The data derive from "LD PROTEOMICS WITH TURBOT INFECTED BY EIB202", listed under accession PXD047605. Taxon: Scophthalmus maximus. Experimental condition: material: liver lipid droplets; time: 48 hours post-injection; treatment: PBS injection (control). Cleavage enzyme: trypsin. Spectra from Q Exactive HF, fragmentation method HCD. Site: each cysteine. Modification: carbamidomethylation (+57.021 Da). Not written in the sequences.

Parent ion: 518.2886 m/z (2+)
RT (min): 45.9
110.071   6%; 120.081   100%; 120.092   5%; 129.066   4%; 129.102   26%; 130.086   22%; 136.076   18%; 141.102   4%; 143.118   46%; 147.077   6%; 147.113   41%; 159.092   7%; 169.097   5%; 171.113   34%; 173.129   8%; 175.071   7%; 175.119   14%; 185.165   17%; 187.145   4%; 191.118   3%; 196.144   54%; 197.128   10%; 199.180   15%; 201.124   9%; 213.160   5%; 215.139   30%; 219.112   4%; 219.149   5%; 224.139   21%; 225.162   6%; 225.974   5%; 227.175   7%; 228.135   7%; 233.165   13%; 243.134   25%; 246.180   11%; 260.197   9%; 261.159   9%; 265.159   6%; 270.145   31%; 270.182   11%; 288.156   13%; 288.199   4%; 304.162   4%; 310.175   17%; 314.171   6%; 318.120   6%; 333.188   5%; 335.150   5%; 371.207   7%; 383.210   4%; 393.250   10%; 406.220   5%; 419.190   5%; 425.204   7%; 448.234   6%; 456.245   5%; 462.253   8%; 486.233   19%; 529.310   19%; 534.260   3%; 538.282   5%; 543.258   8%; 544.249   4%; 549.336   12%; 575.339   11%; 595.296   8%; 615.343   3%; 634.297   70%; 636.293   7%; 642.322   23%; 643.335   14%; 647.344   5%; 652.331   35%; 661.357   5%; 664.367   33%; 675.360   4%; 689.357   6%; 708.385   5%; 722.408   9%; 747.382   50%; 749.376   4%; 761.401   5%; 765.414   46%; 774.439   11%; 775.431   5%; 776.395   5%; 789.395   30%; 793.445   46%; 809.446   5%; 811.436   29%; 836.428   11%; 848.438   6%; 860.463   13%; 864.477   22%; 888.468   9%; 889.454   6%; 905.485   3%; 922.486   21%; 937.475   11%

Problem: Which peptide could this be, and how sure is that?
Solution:
1. IEAFLSDLK, 0.99

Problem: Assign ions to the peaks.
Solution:
ion	m/z
imm(F)	120.081
y1-H2O	129.102
y1-NH3	130.086
y1	147.113
a2	215.139
b2	243.134
y2	260.197
b3	314.171
y4	462.253
y5	575.339
b6	661.357
y6	722.408
y7-H2O	775.431
y7	793.445
y8	922.486

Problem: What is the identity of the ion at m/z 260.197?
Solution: Peak at m/z 260.197, assigned y2: the last 2 residues (LK), charge 1+.

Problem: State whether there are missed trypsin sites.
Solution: No, none.